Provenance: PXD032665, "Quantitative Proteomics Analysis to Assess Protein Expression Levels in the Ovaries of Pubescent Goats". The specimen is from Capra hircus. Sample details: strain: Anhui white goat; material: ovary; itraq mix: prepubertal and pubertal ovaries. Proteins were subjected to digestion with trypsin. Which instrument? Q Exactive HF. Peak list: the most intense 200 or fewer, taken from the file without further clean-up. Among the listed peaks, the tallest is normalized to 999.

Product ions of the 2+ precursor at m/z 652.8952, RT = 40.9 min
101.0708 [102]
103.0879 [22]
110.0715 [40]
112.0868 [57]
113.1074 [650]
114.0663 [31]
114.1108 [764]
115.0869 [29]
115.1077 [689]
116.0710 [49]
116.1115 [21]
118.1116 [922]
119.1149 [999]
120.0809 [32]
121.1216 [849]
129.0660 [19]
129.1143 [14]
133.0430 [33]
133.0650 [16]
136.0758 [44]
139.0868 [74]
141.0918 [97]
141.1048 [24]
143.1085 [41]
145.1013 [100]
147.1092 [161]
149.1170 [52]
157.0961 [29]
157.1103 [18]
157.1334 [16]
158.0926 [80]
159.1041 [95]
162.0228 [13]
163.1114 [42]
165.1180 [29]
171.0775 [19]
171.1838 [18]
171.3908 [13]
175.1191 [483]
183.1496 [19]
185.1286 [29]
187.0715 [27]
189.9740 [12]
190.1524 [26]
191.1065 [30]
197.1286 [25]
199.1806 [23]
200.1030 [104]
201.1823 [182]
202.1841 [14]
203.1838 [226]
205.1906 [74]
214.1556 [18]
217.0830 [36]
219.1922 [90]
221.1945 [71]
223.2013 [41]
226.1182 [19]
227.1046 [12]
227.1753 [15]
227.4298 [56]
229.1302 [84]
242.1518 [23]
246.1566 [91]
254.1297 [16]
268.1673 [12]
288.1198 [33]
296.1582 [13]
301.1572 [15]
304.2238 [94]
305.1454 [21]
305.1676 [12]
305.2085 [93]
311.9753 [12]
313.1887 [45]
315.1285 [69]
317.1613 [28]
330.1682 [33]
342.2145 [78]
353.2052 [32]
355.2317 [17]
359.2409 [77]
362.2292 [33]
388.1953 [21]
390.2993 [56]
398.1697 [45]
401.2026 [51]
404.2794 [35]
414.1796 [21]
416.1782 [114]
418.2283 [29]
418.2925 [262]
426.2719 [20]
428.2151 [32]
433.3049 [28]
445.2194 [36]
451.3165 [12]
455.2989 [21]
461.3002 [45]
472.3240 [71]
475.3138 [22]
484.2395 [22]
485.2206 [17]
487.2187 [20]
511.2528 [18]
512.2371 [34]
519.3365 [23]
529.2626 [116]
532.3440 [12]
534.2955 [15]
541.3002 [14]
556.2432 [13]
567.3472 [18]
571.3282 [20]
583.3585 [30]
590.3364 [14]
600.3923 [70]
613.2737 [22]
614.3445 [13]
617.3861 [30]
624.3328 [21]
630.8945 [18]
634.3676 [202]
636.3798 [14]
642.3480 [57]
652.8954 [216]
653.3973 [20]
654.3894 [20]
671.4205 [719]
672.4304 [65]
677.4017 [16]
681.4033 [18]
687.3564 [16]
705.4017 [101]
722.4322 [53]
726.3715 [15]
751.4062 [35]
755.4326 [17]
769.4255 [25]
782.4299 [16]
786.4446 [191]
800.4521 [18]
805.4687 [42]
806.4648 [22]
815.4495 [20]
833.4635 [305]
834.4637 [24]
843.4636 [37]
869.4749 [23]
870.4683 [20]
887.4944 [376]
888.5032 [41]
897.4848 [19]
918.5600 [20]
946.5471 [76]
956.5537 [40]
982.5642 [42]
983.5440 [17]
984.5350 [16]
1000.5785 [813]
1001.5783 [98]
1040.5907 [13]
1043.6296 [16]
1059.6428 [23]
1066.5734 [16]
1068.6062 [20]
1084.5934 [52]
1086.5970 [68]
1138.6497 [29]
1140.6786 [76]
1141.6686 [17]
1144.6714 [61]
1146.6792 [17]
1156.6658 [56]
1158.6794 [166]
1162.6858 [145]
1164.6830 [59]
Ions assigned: {"175.12": "y1+", "246.16": "y2+", "359.24": "y3+", "472.32": "y4+", "600.39": "y5+", "671.42": "y6+", "786.44": "y7+", "887.49": "y8+", "418.29": "b1+", "519.34": "b2+", "634.37": "b3+", "705.40": "b4+", "833.46": "b5+", "946.55": "b6+", "1059.64": "b7+", "158.09": "y1-NH3+", "229.13": "y2-NH3+", "342.21": "y3-NH3+", "455.30": "y4-NH3+", "583.36": "y5-NH3+", "769.43": "y7-NH3+", "869.47": "y8-H2O+", "815.45": "b5-H2O+", "390.30": "a1+", "805.47": "a5+", "918.56": "a6+", "652.90": "p++", "157.13": "int LA-CO", "185.13": "int LA", "187.07": "int DA", "199.18": "int IL-CO", "200.10": "int AQ", "214.16": "int QI-CO", "217.08": "int TD", "227.18": "int IL", "242.15": "int QI", "288.12": "int TDA", "313.19": "int AQI", "315.13": "int DAQ", "355.23": "int QIL", "416.18": "int TDAQ", "426.27": "int AQIL", "428.22": "int DAQI", "101.07": "immonium Q", "112.09": "immonium R-NH3", "129.11": "immonium R", "113.11": "reporter", "114.11": "reporter", "115.11": "reporter", "116.11": "reporter", "118.11": "reporter", "119.11": "reporter", "121.12": "reporter", "653.40": "p++ isotope", "806.46": "a5+ isotope", "834.46": "b5+ isotope", "888.50": "y8+ isotope"}
Possible peptides:
1) [+304.2054]-LTDAQILAR - near certain, 99%
Chemical formula: C50[13C]7H101N16[15N]O17
Matched intensity: 63%
Observed mass: 1303.776 Da